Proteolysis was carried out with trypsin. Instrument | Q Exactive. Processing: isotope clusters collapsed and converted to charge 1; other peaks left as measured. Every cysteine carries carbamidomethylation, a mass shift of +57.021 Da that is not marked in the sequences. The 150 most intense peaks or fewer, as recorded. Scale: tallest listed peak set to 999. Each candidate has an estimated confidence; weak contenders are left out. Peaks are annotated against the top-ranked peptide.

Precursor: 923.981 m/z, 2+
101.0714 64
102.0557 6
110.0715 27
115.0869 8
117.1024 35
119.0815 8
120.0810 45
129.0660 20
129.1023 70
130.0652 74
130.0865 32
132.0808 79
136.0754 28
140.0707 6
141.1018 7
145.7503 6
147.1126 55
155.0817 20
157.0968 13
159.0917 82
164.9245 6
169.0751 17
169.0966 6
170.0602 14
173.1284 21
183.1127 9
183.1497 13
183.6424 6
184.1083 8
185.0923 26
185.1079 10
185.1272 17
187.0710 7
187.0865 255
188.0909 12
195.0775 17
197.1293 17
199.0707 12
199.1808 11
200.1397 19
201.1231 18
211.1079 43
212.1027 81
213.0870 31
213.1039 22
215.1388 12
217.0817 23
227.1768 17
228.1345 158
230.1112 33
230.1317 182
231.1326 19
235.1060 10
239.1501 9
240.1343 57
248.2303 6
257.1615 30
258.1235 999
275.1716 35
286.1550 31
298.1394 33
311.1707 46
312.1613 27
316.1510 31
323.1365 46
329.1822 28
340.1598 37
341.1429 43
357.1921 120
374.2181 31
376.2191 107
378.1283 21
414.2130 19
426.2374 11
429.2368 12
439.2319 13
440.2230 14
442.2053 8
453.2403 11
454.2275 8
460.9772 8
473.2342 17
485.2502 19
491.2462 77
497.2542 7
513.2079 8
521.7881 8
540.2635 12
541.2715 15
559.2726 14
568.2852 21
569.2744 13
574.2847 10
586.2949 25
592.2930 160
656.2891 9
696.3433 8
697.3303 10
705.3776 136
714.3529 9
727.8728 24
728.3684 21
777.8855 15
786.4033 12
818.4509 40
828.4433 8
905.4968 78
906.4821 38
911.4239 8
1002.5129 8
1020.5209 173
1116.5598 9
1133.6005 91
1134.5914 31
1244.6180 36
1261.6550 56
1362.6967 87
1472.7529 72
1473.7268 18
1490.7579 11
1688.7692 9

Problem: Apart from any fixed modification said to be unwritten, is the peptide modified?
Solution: No modification to report.

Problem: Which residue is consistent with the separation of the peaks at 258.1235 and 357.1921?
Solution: The interval measures 99.0686 and matches valine (V), residue mass 99.0684.

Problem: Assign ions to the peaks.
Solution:
258.12	b2
230.13	a2
1020.52	y9
592.29	y5
228.13	internal VQ
705.38	y6
357.19	b3
376.22	y3
1133.60	y10
159.09	imm(W)
212.10	internal QT-H2O
905.50	y8
491.25	y4
1472.75	y13-H2O
129.10	y1-H2O
101.07	imm(Q)
1261.66	y11
147.11	y1
311.17	internal VQT-H2O
275.17	y2
298.14	internal IDS-H2O
230.11	internal QT
130.09	y1-NH3
316.15	internal IDS
286.16	internal WV
257.16	y2-H2O
329.18	internal VQT
586.29	b5
217.08	internal TD
213.10	internal QT-H2O iso1
173.13	internal SL-CO
568.29	b5-H2O
200.14	internal VQ-CO
414.21	internal WVQ
231.13	a2 iso1
485.25	b4
201.12	internal SL
473.23	y4-H2O
227.18	internal LL
197.13	internal LT-H2O
569.27	b5-NH3
215.14	internal LT
199.07	internal TD-H2O
429.24	internal IDSL
1490.76	y13
199.18	internal LL-CO
574.28	y5-H2O
697.33	b6-NH3
714.35	b6
183.11	internal SL-H2O
1002.51	y9-H2O
696.34	b6-H2O

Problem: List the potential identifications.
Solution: AWVQTQIDSLLTDTQK
Certainty: confident, 98%